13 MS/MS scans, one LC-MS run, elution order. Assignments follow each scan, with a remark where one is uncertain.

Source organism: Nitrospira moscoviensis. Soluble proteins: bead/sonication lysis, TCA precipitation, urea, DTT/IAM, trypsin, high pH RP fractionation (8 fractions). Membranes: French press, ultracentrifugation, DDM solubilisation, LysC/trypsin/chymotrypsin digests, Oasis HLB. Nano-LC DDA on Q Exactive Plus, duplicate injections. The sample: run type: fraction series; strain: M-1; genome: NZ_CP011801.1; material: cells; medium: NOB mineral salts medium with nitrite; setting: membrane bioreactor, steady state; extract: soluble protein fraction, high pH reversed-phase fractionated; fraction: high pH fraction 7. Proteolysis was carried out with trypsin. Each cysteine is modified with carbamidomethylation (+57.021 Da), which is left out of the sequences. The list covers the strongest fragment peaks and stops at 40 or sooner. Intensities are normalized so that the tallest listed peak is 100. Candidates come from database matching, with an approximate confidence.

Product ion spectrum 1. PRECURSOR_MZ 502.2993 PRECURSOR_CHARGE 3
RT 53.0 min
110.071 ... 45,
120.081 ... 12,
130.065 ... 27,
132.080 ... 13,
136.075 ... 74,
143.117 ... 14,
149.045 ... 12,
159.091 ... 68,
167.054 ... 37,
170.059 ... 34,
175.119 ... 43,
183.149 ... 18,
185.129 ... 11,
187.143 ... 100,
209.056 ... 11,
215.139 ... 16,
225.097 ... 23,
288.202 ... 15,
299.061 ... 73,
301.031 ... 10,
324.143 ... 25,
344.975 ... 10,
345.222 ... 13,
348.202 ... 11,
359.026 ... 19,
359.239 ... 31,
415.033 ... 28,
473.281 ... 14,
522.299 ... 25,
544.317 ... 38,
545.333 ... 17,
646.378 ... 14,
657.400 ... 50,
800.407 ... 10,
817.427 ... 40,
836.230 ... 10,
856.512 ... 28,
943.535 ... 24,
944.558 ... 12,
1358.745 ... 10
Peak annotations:
- 110.071: imm(H)
- 175.119: y1
- 187.143: a2
- 215.139: b2
- 288.202: y2
- 348.202: int. PIH
- 544.317: b5-H2O
- 545.333: y5
- 646.378: y6
- 856.512: y8
- 943.535: y9
Interpretation: TLPIHSPITGTVIR [strong, 85%]; else none of these [very weak, 15%]
Formula: C68H117N19O19; Measured neutral mass: 1503.876 Da
Probable second peptide in the scan: WCLAQGLR (2+), giving y3 345.222, y4 473.281, y6 657.400, y7 817.427

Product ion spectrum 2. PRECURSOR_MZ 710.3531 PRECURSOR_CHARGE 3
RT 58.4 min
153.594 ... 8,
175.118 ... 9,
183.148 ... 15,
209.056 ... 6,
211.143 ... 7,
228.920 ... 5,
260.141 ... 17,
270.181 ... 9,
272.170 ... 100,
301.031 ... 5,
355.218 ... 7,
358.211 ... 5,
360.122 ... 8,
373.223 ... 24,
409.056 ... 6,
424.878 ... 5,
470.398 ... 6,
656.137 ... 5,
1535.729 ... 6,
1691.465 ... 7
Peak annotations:
- 175.118: y1
- 183.148: int. LP-CO
- 211.143: int. LP
- 260.141: b2
- 272.170: y2
- 355.218: b3-H2O
- 358.211: int. PIF
- 360.122: int. PM(ox)D
- 373.223: b3
Interpretation: MKLPIFLDNHSTTPM(ox)DPR [weak, 60%]; else none of these [weak, 40%]
Measured neutral mass: 2128.037 Da

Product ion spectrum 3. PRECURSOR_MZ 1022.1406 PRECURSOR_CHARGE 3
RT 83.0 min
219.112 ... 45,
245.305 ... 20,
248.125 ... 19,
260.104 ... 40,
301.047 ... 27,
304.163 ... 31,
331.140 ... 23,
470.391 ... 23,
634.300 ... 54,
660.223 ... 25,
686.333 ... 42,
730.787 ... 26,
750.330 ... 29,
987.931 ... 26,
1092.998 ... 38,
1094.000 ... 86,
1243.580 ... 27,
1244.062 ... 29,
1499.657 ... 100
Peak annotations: no ion series assigned
Interpretation: unidentified
Measured neutral mass: 3063.400 Da

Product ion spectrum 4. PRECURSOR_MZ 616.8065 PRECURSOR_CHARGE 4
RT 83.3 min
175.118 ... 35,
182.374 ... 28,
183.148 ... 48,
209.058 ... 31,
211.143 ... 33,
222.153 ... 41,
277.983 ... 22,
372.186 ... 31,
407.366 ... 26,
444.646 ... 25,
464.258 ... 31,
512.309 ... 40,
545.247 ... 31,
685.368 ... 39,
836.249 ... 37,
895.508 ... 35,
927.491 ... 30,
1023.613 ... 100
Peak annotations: no ion series assigned
Interpretation: unidentified
Measured neutral mass: 2463.197 Da

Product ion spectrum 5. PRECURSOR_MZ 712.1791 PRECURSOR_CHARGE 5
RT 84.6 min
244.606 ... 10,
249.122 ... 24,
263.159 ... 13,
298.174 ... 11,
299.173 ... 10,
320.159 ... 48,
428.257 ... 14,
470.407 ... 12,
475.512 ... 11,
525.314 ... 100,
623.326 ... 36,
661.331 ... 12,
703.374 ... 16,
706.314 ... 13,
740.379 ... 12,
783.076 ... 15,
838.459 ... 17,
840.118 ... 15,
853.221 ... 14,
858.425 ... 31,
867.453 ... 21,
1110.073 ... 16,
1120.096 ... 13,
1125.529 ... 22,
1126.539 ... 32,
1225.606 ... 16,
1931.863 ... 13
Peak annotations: no ion series assigned
Interpretation: unknown
Measured neutral mass: 3555.859 Da

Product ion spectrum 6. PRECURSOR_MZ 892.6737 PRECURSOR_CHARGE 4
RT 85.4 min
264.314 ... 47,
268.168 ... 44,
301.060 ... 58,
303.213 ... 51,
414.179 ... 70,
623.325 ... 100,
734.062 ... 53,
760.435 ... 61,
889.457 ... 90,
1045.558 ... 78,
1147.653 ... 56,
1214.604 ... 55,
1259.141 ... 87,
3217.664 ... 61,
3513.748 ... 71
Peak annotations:
- 303.213: y2
- 414.179: int. PGMQ
- 760.435: y6
- 1045.558: y9
- 1259.141: y22^2
Interpretation: GMGGMGFPGMQPPAREEGVTYLCVADVQITDRK [weak, 60%]; else none of these [weak, 40%]
Measured neutral mass: 3566.666 Da

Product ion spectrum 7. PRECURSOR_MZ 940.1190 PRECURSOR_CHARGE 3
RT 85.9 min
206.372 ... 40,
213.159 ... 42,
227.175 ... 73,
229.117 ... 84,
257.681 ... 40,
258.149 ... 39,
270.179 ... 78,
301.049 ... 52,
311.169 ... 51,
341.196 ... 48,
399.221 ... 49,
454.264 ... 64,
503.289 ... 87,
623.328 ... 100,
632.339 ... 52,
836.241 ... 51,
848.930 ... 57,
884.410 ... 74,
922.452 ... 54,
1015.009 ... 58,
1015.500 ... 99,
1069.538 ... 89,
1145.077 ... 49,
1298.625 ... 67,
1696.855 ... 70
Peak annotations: no ion series assigned
Interpretation: none found
Measured neutral mass: 2817.335 Da

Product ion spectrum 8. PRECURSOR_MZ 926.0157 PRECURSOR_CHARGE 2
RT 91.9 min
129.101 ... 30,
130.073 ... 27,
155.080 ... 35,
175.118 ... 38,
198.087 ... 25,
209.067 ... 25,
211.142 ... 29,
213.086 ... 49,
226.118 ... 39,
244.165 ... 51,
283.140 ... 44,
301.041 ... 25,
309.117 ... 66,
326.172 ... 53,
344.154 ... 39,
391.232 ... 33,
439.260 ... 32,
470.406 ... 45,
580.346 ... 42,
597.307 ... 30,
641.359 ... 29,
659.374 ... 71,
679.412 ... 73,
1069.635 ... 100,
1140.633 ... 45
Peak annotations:
- 129.101: y1-H2O
- 198.087: b2-H2O
- 244.165: y2
- 283.140: int. PGQ
- 326.172: int. PDL
- 344.154: b3
- 391.232: y3
- 580.346: int. PGQALL
- 1069.635: y10
Interpretation: QSQPDLLPGQALLVFPK [moderate, 65%]; else none of these [very weak, 35%]
Measured neutral mass: 1850.017 Da

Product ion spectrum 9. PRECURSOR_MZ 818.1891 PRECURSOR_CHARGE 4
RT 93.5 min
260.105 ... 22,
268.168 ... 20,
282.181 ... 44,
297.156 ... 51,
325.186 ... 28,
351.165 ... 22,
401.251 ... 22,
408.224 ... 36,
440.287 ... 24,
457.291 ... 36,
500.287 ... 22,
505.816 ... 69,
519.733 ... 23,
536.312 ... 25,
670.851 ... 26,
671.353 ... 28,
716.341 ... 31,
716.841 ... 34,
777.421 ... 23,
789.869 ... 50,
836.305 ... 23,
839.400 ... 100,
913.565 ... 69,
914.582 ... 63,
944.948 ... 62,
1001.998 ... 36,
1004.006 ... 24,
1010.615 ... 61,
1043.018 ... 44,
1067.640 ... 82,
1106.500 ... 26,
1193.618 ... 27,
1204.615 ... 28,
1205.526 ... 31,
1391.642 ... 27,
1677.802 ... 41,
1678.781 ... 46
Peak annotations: no ion series assigned
Interpretation: unassigned
Measured neutral mass: 3268.727 Da

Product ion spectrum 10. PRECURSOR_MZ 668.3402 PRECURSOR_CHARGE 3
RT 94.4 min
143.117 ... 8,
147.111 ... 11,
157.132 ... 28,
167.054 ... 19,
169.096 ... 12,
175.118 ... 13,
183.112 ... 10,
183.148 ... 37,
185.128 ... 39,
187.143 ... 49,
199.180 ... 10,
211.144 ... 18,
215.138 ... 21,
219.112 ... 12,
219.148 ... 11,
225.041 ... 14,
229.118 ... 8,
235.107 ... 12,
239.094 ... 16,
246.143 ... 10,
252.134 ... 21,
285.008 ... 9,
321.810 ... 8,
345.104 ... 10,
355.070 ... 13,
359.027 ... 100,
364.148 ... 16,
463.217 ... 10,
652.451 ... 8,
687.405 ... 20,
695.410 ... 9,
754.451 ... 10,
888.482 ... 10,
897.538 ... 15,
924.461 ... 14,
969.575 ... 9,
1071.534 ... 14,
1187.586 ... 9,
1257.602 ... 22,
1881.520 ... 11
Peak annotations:
- 147.111: y1
- 157.132: a2
- 185.128: b2
- 924.461: y8
- 1071.534: y9
- 1257.602: y11
Interpretation: LAVTDFVADFAFNSTEKK [strong, 90%]
Formula: C92H139N21O29; Measured neutral mass: 2001.999 Da

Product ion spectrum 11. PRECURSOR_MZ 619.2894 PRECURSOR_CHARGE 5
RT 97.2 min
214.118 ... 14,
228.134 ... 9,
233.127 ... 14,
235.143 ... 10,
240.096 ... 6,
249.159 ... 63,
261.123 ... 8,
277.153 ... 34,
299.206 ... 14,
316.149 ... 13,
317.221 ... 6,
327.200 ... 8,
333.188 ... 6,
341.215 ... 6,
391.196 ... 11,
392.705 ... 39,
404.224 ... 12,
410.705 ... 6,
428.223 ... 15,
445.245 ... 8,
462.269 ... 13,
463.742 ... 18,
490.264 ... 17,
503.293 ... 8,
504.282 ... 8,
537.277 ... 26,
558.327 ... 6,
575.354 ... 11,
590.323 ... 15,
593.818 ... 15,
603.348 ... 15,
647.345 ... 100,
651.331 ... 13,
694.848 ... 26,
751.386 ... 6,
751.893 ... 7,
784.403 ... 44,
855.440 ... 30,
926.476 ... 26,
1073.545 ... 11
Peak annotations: no ion series assigned
Interpretation: unidentified
Measured neutral mass: 3091.411 Da

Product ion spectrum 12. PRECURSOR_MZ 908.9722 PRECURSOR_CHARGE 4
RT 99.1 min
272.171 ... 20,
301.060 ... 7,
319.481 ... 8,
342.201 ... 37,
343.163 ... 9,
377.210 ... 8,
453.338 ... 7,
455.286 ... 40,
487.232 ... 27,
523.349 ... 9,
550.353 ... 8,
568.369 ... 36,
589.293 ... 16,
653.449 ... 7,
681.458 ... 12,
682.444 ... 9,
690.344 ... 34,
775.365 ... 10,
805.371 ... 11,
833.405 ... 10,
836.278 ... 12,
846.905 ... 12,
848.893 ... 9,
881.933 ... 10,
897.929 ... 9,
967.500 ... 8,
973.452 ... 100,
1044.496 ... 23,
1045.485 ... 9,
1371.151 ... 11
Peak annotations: no ion series assigned
Interpretation: none found
Measured neutral mass: 3631.860 Da

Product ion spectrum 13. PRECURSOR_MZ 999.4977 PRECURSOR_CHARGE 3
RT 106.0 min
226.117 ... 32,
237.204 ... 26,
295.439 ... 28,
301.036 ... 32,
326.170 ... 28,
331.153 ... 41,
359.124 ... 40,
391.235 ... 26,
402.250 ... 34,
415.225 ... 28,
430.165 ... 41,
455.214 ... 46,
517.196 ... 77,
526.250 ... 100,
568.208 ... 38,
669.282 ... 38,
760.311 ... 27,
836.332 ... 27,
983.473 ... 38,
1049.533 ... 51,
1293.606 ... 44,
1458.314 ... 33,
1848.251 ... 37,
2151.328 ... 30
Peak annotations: no ion series assigned
Interpretation: no peptide assigned
Measured neutral mass: 2995.471 Da